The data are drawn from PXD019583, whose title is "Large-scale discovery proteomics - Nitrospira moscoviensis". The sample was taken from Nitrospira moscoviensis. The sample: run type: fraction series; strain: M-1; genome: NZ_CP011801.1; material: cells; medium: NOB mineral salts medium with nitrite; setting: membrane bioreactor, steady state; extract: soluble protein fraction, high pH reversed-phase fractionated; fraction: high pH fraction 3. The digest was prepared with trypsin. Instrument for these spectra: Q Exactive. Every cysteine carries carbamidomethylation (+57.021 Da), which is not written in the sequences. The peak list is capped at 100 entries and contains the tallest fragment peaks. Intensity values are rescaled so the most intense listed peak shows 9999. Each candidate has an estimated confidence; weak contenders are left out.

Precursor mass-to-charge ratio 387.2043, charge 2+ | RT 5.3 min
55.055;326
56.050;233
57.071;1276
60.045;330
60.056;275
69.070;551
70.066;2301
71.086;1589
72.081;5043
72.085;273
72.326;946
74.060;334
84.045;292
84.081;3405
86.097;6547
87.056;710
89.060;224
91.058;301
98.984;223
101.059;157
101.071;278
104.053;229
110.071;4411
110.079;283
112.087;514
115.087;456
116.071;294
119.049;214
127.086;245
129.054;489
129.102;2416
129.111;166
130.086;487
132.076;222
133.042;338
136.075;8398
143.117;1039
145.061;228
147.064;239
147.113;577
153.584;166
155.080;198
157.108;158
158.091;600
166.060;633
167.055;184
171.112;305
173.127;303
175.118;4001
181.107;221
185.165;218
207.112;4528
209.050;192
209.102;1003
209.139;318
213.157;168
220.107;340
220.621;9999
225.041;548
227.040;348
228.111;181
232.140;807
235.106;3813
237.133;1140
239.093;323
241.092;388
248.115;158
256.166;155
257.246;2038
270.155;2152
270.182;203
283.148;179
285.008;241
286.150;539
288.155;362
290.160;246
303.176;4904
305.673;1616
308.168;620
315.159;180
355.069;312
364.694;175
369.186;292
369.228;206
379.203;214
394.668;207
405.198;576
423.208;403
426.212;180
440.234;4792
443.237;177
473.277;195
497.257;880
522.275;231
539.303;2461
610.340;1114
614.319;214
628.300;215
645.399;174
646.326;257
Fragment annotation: 175.118 -> y1 +R; 232.140 -> y2 +G; 303.176 -> y3 +A; 440.234 -> y4 +H; 220.621 -> y4²⁺; 539.303 -> y5 +V; 270.155 -> y5²⁺; 610.340 -> y6 +A; 305.673 -> y6²⁺; 235.106 -> b2 +YA; 157.108 -> y1-H2O; 158.091 -> y1-NH3; 286.150 -> y3-NH3; 423.208 -> y4-NH3; 522.275 -> y5-NH3; 207.112 -> a2; 143.117 -> AV-CO internal; 171.112 -> AV internal; 181.107 -> HA-CO internal; 209.102 -> HA internal; 209.139 -> VH-CO internal; 237.133 -> VH internal; 308.168 -> AVH internal; 72.081 -> imm. V; 110.071 -> imm. H; 112.087 -> imm. R-NH3; 129.111 -> imm. R; 136.075 -> imm. Y
Possible identities: {"YAVHAGR": "very high"}
Modified residues: none
Formula: C34H52N12O9
Precursor error: -5.1 ppm
Matched intensity: 62%
Bonds covered: 6 of 6
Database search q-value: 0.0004
Protein: Thiazole synthase (thiG, A0A0K2GH65)
Organism: Nitrospira moscoviensis
Precursor neutral mass: 772.394 Da